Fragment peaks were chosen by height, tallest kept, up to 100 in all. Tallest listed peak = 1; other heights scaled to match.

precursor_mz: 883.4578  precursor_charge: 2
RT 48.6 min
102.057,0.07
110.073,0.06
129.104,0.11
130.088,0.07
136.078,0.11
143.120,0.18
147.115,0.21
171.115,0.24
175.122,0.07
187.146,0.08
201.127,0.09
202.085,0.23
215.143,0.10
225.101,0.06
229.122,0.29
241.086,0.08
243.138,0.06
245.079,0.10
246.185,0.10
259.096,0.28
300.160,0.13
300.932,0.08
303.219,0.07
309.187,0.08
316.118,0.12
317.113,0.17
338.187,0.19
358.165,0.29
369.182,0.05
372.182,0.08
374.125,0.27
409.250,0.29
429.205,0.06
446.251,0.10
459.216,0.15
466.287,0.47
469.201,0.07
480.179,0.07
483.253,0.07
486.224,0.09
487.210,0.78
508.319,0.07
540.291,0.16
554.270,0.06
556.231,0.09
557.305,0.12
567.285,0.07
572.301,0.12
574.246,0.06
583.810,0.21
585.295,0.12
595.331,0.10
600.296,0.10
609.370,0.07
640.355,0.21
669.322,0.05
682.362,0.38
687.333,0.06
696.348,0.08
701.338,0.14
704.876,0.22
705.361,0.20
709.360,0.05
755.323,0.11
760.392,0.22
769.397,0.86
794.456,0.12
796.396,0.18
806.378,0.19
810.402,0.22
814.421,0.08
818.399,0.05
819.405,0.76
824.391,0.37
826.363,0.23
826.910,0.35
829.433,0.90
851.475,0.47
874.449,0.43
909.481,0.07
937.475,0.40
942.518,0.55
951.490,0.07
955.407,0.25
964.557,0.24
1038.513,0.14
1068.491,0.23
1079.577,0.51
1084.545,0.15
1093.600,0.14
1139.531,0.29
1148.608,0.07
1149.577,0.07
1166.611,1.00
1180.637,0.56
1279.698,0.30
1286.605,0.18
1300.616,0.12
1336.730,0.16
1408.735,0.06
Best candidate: IDEEISHIFSEYRK
Confidence: high, 99%
Other possibilities: none
PTMs: none | Elemental formula: C79H120N20O26 | Calculated monoisotopic mass: 1764.8683 Da | Matched intensity: 63% | Cleavages seen: 13 of 13 | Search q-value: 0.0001
Fragment matches:
* 1166.611 = y9
* 829.433 = y6
* 769.397 = y12 2+
* 487.210 = b4
* 942.518 = y7
* 1079.577 = y8
* 466.287 = y3
* 874.449 = precursor-H2O 2+
* 937.475 = b8
* 682.362 = y5
* 824.391 = b7
* 826.910 = y13 2+
* 1279.698 = y10
* 229.122 = b2
* 358.165 = b3
* 259.096 = int EE
* 374.125 = int DEE
* 704.876 = y11 2+
* 810.402 = b13 2+
* 760.392 = y12-H2O 2+
* 583.810 = y9 2+
* 640.355 = y10 2+
* 147.115 = y1
* 338.187 = int ISH
* 806.378 = b7-H2O
* 796.396 = a7
* 540.291 = y8 2+
* 459.216 = a4
* 1084.545 = b9
* 572.301 = a5
* 1300.616 = b11
* 129.104 = y1-H2O
* 136.078 = imm(Y)
* 215.143 = int EI-CO
* 600.296 = b5
* 595.331 = y4
* 245.079 = int DE
* 201.127 = a2
* 241.086 = int EE-H2O
* 372.182 = int EEI
* 102.057 = imm(E)
* 130.088 = y1-NH3
* 909.481 = a8
* 469.201 = b4-H2O
* 1149.577 = y9-NH3
* 1148.608 = y9-H2O
* 303.219 = y2
* 110.073 = imm(H)
* 1408.735 = y11
* 243.138 = int EI
* 687.333 = b6
* 225.101 = int SH
* 818.399 = y13-NH3 2+
* 669.322 = b6-H2O

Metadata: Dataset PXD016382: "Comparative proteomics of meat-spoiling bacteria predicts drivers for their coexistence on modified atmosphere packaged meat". The sample: material: bacterial cells; medium: meat simulation medium; time: exponential growth phase. Cleaved with trypsin. Fragment spectra were generated by HCD and measured on Q Exactive HF-X.